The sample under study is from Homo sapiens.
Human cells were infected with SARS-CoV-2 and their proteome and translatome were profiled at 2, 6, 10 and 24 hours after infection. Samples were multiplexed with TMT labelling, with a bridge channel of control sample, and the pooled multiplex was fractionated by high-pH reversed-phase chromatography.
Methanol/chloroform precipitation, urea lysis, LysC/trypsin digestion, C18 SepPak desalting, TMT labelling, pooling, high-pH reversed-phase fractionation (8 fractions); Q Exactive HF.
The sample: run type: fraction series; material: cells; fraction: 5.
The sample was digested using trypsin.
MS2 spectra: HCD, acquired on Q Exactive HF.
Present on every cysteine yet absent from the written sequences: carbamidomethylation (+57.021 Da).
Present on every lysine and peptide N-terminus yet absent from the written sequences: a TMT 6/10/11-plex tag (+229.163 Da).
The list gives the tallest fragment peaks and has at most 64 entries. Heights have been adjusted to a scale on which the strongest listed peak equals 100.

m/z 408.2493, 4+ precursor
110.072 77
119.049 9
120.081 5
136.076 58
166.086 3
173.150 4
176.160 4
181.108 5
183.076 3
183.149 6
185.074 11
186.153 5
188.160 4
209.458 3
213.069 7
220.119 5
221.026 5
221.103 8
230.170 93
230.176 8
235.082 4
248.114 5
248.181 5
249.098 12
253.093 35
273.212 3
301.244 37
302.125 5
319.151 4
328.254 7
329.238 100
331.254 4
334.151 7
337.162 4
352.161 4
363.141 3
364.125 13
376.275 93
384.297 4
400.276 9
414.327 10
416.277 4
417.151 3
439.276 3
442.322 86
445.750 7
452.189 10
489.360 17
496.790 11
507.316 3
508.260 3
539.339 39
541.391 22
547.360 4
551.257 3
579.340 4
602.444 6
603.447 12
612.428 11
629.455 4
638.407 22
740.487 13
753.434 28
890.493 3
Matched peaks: 376.275 y1; 539.339 y2; 638.407 y3; 753.434 y4; 890.493 y5; 445.750 y5^2+; 329.238 b1; 442.322 b2; 541.391 b3; 612.428 b4; 740.487 b5; 439.276 b6^2+; 496.790 b7^2+; 301.244 a1; 414.327 a2; 253.093 HD internal; 337.162 AQH internal; 352.161 HDV internal; 452.189 AQHD internal; 110.072 immonium H; 136.076 immonium Y; 230.170 cleaved tag
Best match: VLVAQHDVYK 99%
Elemental formula: C70[13C]8H126N16[15N]2O19 | Error: +1.5 ppm | Cleavages seen: 9 of 9 | Protein: Electron transfer flavoprotein subunit alpha, mitochondrial (ETFA, P13804) | Position in protein: 76-85 | Taxon: Homo sapiens